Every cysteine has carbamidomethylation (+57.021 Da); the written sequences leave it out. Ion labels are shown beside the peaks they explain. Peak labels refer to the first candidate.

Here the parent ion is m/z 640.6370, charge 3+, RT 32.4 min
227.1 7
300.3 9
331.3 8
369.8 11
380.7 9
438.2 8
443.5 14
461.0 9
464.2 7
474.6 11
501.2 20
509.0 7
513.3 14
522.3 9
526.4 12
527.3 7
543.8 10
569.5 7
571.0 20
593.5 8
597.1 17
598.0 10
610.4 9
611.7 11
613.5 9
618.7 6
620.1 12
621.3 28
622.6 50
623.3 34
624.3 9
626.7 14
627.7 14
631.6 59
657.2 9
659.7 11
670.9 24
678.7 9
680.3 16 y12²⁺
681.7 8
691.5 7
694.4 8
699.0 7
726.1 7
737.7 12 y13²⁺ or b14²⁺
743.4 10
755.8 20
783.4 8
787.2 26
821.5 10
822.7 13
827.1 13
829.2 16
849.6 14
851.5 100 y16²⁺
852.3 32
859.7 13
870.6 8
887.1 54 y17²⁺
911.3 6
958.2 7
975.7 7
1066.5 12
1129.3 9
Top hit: FAGAVDTFSVEAM(+15.99)MKDGK
Est. probability: 45%
Other possibilities: FAGAVDTFSVEAMM(+15.99)KDGK - 45%
Protein: Proline--tRNA ligase (proS, A0A2T5I971)
Measured neutral mass: 1918.889 Da

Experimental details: Organism(s): Trichococcus patagoniensis. Sample details: strain: DSM 18806T; material: cells; treatment: growth at 30 °C; extract: French press lysate, in-gel tryptic digest; fraction: gel slice b. The peptides come from proteins digested with trypsin. MS instrument: LTQ Orbitrap | fragmentation: CID. Fragment m/z values are accurate only to about 0.5.